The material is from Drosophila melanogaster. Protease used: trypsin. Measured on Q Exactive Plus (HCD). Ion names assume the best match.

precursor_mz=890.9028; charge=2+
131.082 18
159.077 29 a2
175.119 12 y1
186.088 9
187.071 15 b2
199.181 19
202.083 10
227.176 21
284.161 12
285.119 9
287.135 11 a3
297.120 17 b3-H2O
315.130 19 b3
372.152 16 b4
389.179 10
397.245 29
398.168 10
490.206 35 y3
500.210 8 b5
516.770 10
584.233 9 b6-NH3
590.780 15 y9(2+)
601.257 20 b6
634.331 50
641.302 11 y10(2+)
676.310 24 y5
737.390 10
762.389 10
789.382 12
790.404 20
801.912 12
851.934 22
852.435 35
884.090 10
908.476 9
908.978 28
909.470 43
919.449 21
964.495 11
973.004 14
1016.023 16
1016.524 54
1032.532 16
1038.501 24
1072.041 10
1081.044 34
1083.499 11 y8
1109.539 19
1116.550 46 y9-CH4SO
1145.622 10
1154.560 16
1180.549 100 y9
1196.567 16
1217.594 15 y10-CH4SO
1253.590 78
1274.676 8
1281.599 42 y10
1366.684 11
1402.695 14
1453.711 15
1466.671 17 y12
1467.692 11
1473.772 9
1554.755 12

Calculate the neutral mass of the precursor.
(m/z − 1.00728) × 2 = 1779.791 Da.

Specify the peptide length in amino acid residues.
Length: 15 residues.

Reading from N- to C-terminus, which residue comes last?
Arginine, i.e. R.

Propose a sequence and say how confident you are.
DAQGQTPFM(ox)LSVSC(nem)R (prob. 0.99)
Further peaks fit a co-eluting peptide: LITSIGSAEFQPQFSR, 2+, precursor 890.96. Ions: 227.176 (b2), 634.331 (y5), 762.389 (y6), 1038.501 (y8), 1109.539 (y9), 1196.567 (y10), 1253.590 (y11), 1366.684 (y12), 1453.711 (y13), 1554.755 (y14)